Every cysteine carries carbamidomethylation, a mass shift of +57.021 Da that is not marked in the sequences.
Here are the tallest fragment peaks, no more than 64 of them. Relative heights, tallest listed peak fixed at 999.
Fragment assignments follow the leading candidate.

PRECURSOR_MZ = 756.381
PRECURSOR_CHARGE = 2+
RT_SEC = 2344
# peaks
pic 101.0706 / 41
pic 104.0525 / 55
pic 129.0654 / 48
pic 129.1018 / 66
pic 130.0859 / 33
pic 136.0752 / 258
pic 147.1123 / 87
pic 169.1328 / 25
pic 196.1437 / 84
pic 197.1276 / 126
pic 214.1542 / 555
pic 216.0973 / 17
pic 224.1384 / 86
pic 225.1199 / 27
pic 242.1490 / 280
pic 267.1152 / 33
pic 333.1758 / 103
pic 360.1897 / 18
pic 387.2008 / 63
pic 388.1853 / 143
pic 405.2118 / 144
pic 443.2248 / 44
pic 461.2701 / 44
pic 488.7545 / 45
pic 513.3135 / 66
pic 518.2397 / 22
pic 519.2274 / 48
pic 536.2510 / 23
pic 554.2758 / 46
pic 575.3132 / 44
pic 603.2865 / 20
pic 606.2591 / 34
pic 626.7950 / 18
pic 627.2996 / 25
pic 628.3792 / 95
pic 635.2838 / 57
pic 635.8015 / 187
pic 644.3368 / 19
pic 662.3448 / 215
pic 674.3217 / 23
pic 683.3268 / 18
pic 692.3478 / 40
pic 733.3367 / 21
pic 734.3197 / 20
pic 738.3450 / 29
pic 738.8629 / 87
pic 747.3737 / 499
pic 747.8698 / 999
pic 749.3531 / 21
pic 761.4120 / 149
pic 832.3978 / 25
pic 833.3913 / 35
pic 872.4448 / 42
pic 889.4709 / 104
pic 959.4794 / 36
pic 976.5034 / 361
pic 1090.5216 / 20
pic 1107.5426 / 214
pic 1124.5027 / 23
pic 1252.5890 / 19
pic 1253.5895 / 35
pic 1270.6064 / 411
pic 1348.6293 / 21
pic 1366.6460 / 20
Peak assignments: 101.07 = a1, 104.05 = Imm-M, 129.10 = y1-H2O, 130.09 = y1-NH3, 136.08 = Imm-Y, 147.11 = y1, 214.15 = a2, 216.10 = internal SQ, 224.14 = b2-H2O, 225.12 = b2-NH3, 242.15 = b2, 333.18 = y3, 387.20 = b3-H2O, 388.19 = b3-NH3, 405.21 = b3, 461.27 = y4, 488.75 = y9 2+, 518.24 = b4-H2O, 519.23 = b4-NH3, 536.25 = b4, 554.28 = y10 2+, 575.31 = y5, 606.26 = b5-NH3, 626.80 = y11-H2O 2+, 627.30 = y11-H2O 2+ 13C, 635.80 = y11 2+, 644.34 = y6-H2O, 662.34 = y6, 674.32 = b12-H2O 2+, 683.33 = b12 2+, 692.35 = y12 2+, 733.34 = b6-H2O, 734.32 = b6-NH3, 747.37 = prec-H2O 2+, 747.87 = prec-NH3 2+, 761.41 = y7, 832.40 = b7-H2O, 833.39 = b7-NH3, 872.44 = y8-NH3, 889.47 = y8, 959.48 = y9-NH3, 976.50 = y9, 1090.52 = y10-NH3, 1107.54 = y10, 1252.59 = y11-H2O, 1253.59 = y11-NH3, 1270.61 = y11
Top hit: QIYMSQVSNKGEK (99%)
Modified residues: none
Elemental formula: C64H106N18O22S
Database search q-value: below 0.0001
Measured neutral mass: 1510.747 Da
Residues whose order the peaks leave open: G11-E12

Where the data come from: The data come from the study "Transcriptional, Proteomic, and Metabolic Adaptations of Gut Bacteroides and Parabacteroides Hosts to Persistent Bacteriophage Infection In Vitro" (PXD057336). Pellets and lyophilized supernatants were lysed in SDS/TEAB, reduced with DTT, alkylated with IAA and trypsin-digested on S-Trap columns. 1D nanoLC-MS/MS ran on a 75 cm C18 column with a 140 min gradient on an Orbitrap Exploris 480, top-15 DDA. The digesting enzyme was trypsin. Spectra were acquired by HCD fragmentation; the instrument was Orbitrap Exploris 480.